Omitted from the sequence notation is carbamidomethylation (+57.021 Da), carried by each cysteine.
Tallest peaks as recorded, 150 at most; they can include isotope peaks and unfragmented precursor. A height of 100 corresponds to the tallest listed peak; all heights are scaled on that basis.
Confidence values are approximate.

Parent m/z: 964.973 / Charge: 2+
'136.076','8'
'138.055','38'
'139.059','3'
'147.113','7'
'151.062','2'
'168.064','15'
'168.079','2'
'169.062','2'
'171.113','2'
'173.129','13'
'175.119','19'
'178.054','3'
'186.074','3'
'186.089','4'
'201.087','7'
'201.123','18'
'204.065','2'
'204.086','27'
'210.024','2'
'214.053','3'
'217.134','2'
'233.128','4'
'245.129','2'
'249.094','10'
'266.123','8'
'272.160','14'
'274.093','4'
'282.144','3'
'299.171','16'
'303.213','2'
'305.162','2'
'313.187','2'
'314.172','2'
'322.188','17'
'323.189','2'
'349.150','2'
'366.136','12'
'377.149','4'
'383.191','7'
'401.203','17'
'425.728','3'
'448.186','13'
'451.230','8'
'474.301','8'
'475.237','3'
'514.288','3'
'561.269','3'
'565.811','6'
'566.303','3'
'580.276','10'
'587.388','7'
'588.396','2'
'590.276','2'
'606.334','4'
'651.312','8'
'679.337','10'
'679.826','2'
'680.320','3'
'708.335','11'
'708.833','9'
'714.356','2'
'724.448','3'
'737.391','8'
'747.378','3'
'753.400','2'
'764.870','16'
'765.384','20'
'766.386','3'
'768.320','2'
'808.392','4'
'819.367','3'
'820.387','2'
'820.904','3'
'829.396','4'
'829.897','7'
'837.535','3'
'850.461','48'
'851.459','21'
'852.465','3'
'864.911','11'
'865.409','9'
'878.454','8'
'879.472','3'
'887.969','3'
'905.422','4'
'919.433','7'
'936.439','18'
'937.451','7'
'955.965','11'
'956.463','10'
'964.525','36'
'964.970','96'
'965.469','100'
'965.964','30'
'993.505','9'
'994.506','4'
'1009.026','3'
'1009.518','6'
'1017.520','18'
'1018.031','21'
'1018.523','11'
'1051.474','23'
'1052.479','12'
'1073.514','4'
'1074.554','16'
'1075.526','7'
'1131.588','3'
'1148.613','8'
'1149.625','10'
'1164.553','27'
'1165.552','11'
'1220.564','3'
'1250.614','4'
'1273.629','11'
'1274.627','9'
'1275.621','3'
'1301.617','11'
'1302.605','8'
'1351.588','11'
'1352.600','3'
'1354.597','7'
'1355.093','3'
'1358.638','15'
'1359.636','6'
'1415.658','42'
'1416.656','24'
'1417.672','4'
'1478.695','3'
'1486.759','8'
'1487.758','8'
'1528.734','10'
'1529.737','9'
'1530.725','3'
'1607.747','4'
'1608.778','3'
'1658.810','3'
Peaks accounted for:
171.113: int LG
173.129: a2
175.119: y1
201.087: int AE
201.123: b2
272.160: b3
305.162: y2-NH3
314.172: int LAE
322.188: y2
323.189: y2 isotope
383.191: b8++
401.203: b4
451.230: y3
514.288: b5
580.276: y4
651.312: y10++
679.337: y5
679.826: y11++
708.335: y12++
708.833: y12++ isotope
737.391: a8
747.378: b8-H2O
764.870: y13++
765.384: b8
766.386: b8 isotope
808.392: y6
820.387: y14-H2O++
829.396: y14++
829.897: y14++ isotope
864.911: y15++
865.409: y15++ isotope
919.433: y7-NH3
936.439: y7
955.965: parent-H2O++
956.463: parent-H2O++ isotope
964.970: parent++
965.469: parent++ isotope
965.964: parent++ 2nd isotope
993.505: b10
994.506: b10 isotope
1051.474: y8
1052.479: y8 isotope
1164.553: y9
1165.552: y9 isotope
1250.614: b12
1301.617: y10
1358.638: y11
1359.636: y11 isotope
1415.658: y12
1416.656: y12 isotope
1478.695: b14
1528.734: y13
1529.737: y13 isotope
1607.747: b15
Candidates:
  SLAELGGHLDQQ(+0.98)VEEFR, probability 0.90
  SLAELGGHLDQ(+0.98)QVEEFR, probability 0.10
PTMs: deamidation on Q12
Theoretical neutral mass: 1927.9276 Da
Backbone bonds with an ion: 15 of 16
Protein: Apolipoprotein A-IV (APOA4, P06727)
Location: 288-304
Measured neutral mass: 1927.931 Da
Stretches of unproven order: S1-L2

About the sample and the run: The origin of the sample is Homo sapiens. Plasma proteomics of biologic-naive axial spondyloarthritis patients before and during treatment with the TNF inhibitor adalimumab, sampled at baseline, day 3-5, week 2 and week 14. Patients were classified as responders or non-responders by ASAS20 at week 14 to find markers of treatment effect and response. Recorded for this sample: material: depleted plasma; treatment: adalimumab; clinical group: axial spondyloarthritis, non-responder. The proteins had been digested by trypsin. Acquired on Q Exactive HF.